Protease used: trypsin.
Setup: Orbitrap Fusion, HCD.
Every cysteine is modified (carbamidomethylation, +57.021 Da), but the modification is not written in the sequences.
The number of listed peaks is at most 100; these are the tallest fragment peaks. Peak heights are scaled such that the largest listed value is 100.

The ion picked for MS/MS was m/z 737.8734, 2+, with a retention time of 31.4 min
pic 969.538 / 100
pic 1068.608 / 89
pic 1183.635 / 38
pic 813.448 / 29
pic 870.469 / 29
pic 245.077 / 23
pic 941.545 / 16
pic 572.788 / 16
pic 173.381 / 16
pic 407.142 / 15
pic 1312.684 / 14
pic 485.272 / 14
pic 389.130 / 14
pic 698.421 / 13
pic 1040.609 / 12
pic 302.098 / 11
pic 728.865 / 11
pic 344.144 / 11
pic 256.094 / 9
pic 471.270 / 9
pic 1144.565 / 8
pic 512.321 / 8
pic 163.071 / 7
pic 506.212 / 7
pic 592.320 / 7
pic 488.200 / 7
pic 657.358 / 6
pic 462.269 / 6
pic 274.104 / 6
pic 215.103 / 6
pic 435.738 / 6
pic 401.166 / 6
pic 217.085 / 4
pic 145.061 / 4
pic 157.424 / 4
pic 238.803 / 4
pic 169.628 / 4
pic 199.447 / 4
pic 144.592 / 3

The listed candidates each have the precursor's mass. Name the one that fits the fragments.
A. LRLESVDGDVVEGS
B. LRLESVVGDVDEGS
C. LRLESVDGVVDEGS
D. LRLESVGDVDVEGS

C, namely LRLESVDGVVDEGS.

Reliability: 99%
Fragment ions:
969.538  b9
1068.608  b10
1183.635  b11
813.448  b7
870.469  b8
245.077  int. DE
941.545  a9
407.142  y4
1312.684  b12
485.272  b9++
389.130  y4-H2O
698.421  b6
1040.609  a10
302.098  int. DEG
728.865  parent-H2O++
344.144  int. VDE
512.321  b4
163.071  y2
506.212  y5
592.320  b11++
488.200  y5-H2O
274.104  y3-H2O
215.103  int. VD
435.738  b8++
401.166  int. VDEG
145.061  y2-H2O